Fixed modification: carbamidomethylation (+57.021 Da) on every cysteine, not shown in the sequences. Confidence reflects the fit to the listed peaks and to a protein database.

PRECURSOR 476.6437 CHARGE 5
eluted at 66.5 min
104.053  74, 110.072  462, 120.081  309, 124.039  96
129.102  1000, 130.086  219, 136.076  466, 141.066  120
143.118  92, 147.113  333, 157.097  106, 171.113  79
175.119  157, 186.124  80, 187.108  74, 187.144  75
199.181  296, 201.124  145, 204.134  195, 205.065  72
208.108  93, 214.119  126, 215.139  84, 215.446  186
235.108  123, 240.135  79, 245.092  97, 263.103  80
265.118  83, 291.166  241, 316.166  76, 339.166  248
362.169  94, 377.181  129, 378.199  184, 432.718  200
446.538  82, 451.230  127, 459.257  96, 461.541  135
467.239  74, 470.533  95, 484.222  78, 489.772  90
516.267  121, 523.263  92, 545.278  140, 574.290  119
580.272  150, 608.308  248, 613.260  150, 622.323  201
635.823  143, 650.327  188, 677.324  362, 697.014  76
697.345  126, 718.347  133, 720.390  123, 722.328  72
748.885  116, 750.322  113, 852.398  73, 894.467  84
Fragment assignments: y1 147.113 | y2 204.134 | y3 291.166 | y6 622.323 | y9 894.467 | y10++ 516.267 | y11+++ 378.199 | y15++ 748.885 | y16+++ 545.278 | y17+++ 574.290 | y19+++ 650.327 | y21+++ 718.347 | b20+++ 697.014 | y1-H2O 129.102 | y1-NH3 130.086 | y2-H2O 186.124 | y2-NH3 187.108 | a2 199.181 | imm M 104.053 | imm H 110.072 | imm F 120.081 | b20+++ isotope 697.345
Peptide: ILGM(ox)DLSHGGHLTHGSKPSFSGK
Confidence: 99%
Other possibilities: none found
Modifications: oxidation on M4
Calculated monoisotopic mass: 2378.1801 Da
Mass error: +0.8 ppm
Explained intensity: 47%
Bond coverage: 12 of 22
Observed mass: 2378.182 Da
Order not shown by the fragments: G3-M4, D5-L6, G9-L12, G15-K17, P18-F20

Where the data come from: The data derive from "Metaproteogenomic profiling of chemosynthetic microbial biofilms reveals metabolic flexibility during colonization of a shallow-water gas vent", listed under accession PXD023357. Recorded for this sample: organism: microbial mat metagenome (Epsilon- and Gammaproteobacteria); material: filamentous microbial biofilm; setting: shallow-water marine gas vent, about 3 m depth; extract: total protein, Laemmli buffer and urea, in-gel trypsin digest; method: label-free nanoLC-MS/MS, C18, Q Exactive HF, data-dependent acquisition. The proteins underwent trypsin digestion.